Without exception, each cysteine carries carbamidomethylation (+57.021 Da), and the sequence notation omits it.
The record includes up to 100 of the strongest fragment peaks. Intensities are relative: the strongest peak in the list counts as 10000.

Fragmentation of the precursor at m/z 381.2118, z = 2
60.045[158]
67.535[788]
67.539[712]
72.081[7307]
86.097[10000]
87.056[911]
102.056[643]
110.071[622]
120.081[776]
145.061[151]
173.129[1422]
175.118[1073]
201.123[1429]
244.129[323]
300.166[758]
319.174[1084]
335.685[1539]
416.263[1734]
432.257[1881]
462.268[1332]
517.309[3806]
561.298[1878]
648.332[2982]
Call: LSELGSR
Conf.: 0.98
Mass error: +1.5 ppm; Matched intensity: 52%; Bonds covered: 5 of 6; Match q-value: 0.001; Source protein: oligopeptidase A (prlC, Q88RN3); Position in protein: 162-168; Taxon: Pseudomonas putida; Measured neutral mass: 760.409 Da
Annotated peaks: 86.097: imm(L/I) | 648.332: y6 | 432.257: y4 | 561.298: y5 | 201.123: b2 | 173.129: a2 | 319.174: y3 | 175.118: y1 | 102.056: imm(E) | 60.045: imm(S) | 145.061: GS internal

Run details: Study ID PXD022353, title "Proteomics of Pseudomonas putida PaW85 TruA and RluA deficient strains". This one is from Pseudomonas putida KT2440. Recorded for this sample: strain: PaW85 (KT2440 isogenic); material: whole cells; genotype: truA deletion; medium: M9 glucose + casamino acids; time: mid-log phase. The peptides result from digestion with trypsin. Acquisition was done on LTQ Orbitrap XL.